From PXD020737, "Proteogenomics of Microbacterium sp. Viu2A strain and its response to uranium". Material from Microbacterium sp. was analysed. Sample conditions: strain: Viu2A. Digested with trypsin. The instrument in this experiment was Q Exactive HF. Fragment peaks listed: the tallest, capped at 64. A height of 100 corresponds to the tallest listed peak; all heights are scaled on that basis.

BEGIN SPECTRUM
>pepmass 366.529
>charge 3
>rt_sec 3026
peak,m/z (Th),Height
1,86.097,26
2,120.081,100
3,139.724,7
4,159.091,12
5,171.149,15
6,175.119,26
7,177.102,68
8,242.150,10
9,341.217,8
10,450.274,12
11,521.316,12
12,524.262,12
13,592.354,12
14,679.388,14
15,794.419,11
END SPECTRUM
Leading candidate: GFVDSAFAKR
ID confidence: 99%
Also possible: none
Chemical formula: C50H76N14O14 | Matched intensity: 71% | Cleavages seen: 5 of 9 | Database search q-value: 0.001 | Measured neutral mass: 1096.565 Da
Labelled peaks:
m/z 120.081: Imm-F
m/z 175.119: y1
m/z 177.102: a2
m/z 521.316: y4
m/z 592.354: y5
m/z 679.388: y6
m/z 794.419: y7